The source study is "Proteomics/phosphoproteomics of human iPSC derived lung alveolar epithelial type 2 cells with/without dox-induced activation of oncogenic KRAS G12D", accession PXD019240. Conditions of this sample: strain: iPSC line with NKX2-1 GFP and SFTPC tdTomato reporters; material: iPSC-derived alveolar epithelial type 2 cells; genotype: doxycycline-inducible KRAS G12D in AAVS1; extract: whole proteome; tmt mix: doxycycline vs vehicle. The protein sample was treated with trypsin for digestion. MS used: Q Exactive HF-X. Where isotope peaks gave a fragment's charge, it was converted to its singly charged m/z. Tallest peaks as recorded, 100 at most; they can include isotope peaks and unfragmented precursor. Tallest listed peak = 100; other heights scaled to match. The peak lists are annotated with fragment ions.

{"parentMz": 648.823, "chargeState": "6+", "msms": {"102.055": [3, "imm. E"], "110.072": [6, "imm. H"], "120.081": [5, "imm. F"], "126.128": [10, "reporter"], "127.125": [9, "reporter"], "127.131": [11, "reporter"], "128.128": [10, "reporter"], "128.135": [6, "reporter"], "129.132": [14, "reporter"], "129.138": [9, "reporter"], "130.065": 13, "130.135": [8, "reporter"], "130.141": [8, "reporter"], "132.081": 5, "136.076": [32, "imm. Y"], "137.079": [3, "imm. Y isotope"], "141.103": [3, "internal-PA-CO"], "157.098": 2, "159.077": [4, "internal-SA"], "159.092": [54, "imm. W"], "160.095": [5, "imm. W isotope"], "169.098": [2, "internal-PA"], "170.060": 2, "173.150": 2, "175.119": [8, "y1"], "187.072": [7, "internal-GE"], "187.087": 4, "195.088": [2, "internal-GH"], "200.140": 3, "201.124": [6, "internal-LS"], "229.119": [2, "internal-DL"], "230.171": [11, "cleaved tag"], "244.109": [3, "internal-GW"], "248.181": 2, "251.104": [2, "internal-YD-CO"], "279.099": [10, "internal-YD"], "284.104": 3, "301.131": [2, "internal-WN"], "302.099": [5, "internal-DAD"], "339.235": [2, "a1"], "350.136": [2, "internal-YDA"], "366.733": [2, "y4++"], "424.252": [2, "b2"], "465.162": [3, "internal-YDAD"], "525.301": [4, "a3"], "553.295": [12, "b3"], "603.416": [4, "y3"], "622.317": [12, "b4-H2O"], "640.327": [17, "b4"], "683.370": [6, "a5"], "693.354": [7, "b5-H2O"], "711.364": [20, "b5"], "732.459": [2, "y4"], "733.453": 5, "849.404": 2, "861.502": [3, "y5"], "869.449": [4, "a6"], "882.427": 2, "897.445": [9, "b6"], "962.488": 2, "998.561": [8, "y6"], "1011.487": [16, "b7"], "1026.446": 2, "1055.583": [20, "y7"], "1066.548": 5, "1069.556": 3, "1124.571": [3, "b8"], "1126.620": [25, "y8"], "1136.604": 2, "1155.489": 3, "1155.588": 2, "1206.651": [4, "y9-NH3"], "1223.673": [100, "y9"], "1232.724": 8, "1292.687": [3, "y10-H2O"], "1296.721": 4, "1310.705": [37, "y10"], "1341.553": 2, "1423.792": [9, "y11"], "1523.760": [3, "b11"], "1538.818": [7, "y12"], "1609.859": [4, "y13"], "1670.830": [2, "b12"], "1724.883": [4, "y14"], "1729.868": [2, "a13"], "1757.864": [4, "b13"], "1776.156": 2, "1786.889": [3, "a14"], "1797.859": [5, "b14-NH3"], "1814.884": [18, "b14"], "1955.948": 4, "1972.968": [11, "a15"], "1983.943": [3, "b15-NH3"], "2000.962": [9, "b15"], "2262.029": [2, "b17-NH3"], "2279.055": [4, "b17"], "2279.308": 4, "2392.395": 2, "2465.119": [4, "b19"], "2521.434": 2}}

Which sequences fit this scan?
[TMT6plex]-HGESAWNLENRFSGWYDADLSPAGHEEAK[TMT6plex]R
Estimated probability: 0.99

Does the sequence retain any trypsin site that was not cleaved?
Yes: after R11 and K29 (2 in all).